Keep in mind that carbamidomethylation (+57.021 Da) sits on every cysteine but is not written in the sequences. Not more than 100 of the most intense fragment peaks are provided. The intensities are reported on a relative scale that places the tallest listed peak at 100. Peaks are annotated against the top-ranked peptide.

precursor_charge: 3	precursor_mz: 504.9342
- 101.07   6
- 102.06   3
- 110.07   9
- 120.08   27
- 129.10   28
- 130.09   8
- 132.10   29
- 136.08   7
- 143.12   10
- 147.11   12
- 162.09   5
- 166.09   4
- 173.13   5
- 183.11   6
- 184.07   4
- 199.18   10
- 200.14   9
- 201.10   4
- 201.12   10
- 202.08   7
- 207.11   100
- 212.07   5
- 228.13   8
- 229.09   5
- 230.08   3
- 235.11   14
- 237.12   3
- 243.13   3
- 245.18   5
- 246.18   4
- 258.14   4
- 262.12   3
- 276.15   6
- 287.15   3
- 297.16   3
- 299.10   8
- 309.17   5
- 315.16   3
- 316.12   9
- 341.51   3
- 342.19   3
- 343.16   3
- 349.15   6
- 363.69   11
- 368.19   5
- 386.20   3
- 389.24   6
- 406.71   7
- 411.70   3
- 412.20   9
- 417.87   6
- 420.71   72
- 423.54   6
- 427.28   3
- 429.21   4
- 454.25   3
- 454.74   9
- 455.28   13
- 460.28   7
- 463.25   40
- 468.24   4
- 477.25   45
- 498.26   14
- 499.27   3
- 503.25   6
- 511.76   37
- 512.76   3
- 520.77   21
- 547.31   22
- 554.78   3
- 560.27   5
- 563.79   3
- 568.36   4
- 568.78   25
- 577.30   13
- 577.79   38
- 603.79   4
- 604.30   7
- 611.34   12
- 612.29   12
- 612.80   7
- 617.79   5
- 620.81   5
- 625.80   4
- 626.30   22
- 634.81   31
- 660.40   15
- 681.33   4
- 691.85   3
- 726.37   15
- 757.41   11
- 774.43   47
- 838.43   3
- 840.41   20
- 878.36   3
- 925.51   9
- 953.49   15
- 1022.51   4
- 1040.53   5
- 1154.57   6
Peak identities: imm(H) (110.07); imm(F) (120.08); y1 (132.10); int IS-CO (173.13); int IS-H2O (183.11); int SN-H2O (184.07); int NI-CO (200.14); int NN-CO (201.10); int IS (201.12); int SN (202.08); int NI (228.13); int NN (229.09); int DN (230.08); y2 (245.18); b2-NH3 (287.15); int NIS-H2O (297.16); int NIS (315.16); int SNN (316.12); int LDN (343.16); b6^2 (363.69); b7-H2O^2 (411.70); b7-NH3^2 (412.20); b7^2 (420.71); b8-H2O^2 (468.24); b8^2 (477.25); b4 (498.26); b9-H2O^2 (511.76); b9^2 (520.77); b10-H2O^2 (568.78); b10^2 (577.79); b5 (611.34); b11-H2O^2 (625.80); b11-NH3^2 (626.30); b11^2 (634.81); b6 (726.37); b7 (840.41); b8 (953.49); b9-H2O (1022.51); b9 (1040.53); b10 (1154.57)
Best match: FRGHLDNISNNLL
Est. probability: 0.99
Close rivals: none in contention
PTMs: none
Formula: C66H105N21O20
Explained intensity: 50%
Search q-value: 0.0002
Protein match: Aconitate hydratase, mitochondrial (ACO2, Q99798)
Taxon: Homo sapiens
Residues the ladder does not order: F1-H4

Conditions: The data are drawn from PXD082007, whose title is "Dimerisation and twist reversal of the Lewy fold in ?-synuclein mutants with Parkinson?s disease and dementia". Species sampled: Homo sapiens. Conditions of this sample: material: brain; extract: sarkosyl-insoluble fraction; method: label-free LC-MS/MS, Q Exactive Plus. Proteins were subjected to digestion with trypsin. Fragmentation | HCD.